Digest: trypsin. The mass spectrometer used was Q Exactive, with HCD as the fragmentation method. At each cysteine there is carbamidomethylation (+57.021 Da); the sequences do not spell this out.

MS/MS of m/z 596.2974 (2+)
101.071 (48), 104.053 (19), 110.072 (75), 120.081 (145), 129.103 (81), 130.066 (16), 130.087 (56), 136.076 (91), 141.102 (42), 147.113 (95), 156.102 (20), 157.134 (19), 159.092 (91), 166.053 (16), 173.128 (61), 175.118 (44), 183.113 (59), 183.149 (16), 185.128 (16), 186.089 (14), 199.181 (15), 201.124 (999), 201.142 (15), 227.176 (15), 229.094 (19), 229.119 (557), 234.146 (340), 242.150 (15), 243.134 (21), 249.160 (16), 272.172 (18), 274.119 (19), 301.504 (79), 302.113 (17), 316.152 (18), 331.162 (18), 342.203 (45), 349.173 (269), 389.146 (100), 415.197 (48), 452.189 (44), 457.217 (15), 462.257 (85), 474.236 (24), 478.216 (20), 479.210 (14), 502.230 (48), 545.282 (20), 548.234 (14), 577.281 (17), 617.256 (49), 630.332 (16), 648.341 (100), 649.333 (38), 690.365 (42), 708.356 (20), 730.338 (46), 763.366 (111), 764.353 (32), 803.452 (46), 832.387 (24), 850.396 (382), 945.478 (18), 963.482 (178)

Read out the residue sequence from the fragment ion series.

The 2+ precursor at m/z 596.2974 corresponds to a neutral mass of 1190.580 Da.

From the C-terminus, the y series, with water plus one proton (19.018) as its origin:
y1 147.113: +128.095 = K
y2 234.146: +87.033 = S
y3 349.173: +115.027 = D
y4 462.257: +113.084 = L/I
y5 648.341: +186.084 = W
y6 763.366: +115.025 = D
y7 850.396: +87.030 = S
y8 963.482: +113.086 = L/I
The last y ion falls 228.11 short of MH+, which corresponds to possibly D + L/I, or E + V, or M + P, or N + N (order not shown)

b ladder as read from the N-terminus, with a proton (1.007) as the base:
b2 229.119: +228.112 = possibly D + L/I, or E + V, or M + P (order not shown)
b3 342.203: +113.084 = L/I
b ion 730.338: +388.135 = a gap, not read here

So far the sequence reads [gap 228.112]LSDWLDSK, with masses in place of the unread parts. Each L may be isoleucine.

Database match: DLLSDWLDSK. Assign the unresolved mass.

228.112 = DL (calculated 228.111)
Calculated mass 1190.582 Da; observed 1190.580 Da.

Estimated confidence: 0.99
Annotation: 129.103 -> y1-18; 130.087 -> y1-17; 147.113 -> y1; 159.092 -> W immonium; 199.181 -> int(LL-28); 201.124 -> a2; 227.176 -> int(LL); 229.119 -> b2; 234.146 -> y2; 274.119 -> int(DW-28); 302.113 -> int(DW); 316.152 -> int(LSD); 331.162 -> y3-18; 342.203 -> b3; 349.173 -> y3; 389.146 -> int(SDW); 415.197 -> int(DWL); 462.257 -> y4; 502.230 -> int(LSDW); 630.332 -> y5-18; 648.341 -> y5; 730.338 -> b6; 763.366 -> y6; 832.387 -> y7-18; 850.396 -> y7; 945.478 -> y8-18; 963.482 -> y8